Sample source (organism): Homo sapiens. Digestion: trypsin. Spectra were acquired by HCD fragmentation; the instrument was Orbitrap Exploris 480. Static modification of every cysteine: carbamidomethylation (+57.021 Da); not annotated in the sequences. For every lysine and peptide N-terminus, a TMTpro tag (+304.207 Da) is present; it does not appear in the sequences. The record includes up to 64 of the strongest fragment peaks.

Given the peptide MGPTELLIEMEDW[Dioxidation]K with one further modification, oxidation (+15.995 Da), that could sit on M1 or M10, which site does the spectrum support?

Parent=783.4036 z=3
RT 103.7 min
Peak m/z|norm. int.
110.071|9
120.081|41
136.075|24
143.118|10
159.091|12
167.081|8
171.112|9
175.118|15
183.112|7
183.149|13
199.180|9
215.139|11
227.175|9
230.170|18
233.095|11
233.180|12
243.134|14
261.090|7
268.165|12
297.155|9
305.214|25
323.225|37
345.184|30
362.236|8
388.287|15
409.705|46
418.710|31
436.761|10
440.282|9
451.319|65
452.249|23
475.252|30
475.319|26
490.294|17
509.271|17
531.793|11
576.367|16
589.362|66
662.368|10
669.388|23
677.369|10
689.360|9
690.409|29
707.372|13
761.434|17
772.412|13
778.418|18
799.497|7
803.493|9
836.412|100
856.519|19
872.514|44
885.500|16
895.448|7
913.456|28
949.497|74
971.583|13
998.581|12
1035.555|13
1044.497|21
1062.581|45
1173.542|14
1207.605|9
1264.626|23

It is M1, and not M10, that fits b5 at 836.412, b6 at 949.497 and b7 at 1062.581. The modification lies on M1, hence M[Oxidation]GPTELLIEMEDW[Dioxidation]K.

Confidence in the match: 90%
Assignments: 451.319 [y1]; 669.388 [y2]; 913.456 [y4]; 1044.497 [y5]; 1173.542 [y6]; 452.249 [b1]; 509.271 [b2]; 707.372 [b4]; 836.412 [b5]; 949.497 [b6]; 1062.581 [b7]; 895.448 [y4-H2O]; 689.360 [b4-H2O]; 772.412 [b5-CH4SO]; 885.500 [b6-CH4SO]; 998.581 [b7-CH4SO]; 159.091 [immonium W]; 305.214 [cleaved tag]